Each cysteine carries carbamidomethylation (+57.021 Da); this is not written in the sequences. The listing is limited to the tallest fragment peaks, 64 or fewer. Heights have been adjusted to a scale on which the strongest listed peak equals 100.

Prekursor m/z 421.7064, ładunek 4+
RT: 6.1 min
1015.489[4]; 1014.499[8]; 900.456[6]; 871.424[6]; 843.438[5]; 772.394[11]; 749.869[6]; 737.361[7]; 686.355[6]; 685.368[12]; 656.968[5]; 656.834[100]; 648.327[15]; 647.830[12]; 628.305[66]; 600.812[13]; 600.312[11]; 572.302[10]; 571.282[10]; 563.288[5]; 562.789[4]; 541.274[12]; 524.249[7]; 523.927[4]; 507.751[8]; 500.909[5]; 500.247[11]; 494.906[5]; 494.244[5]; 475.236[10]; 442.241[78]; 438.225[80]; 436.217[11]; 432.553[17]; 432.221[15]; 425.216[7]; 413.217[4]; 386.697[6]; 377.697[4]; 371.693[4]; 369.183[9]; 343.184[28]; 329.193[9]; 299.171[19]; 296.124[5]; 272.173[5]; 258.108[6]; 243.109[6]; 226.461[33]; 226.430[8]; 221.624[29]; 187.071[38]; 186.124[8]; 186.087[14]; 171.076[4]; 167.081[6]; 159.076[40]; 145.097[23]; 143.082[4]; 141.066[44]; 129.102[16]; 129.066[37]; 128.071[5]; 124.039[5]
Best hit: none found
Precursor neutral mass: 1682.796 Da

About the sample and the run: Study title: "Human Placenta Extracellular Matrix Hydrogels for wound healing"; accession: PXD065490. The sample is from Homo sapiens. The sample: material: decellularized placental extracellular matrix. Enzyme: trypsin. What were the spectra measured on? Orbitrap Exploris 480.